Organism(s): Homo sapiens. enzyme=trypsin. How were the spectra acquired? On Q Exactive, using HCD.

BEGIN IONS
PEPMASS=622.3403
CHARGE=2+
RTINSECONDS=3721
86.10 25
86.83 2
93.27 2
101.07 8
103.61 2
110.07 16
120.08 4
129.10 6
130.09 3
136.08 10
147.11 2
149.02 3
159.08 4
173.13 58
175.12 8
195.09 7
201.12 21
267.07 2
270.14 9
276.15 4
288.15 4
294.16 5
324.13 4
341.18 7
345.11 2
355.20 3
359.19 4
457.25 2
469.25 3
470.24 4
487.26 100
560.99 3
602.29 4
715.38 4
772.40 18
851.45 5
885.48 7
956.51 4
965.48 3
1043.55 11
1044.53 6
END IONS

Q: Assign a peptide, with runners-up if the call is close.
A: TVSALGLDPSGAR
Match probability: 0.99
Other possibilities: n/a

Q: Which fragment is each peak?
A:
| m/z | ion |
|---|---|
| 86.10 | Imm-L/I |
| 159.08 | internal SA |
| 173.13 | a2 |
| 175.12 | y1 |
| 201.12 | b2 |
| 270.14 | b3-H2O |
| 288.15 | b3 |
| 341.18 | b4-H2O |
| 359.19 | b4 |
| 469.25 | y5-H2O |
| 470.24 | y5-NH3 |
| 487.26 | y5 |
| 602.29 | y6 |
| 715.38 | y7 |
| 772.40 | y8 |
| 885.48 | y9 |
| 956.51 | y10 |
| 1043.55 | y11 |

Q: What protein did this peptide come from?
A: WD repeat-containing protein 70 (WDR70, Q9NW82), residues 184 to 196.

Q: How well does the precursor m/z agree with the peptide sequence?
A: The error is +7.4 ppm relative to the theoretical m/z of 622.3357.

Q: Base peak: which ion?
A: Ion y5 is the peak at m/z 487.26: the last 5 residues (PSGAR), charge 1+.

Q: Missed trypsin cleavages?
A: Count: 0.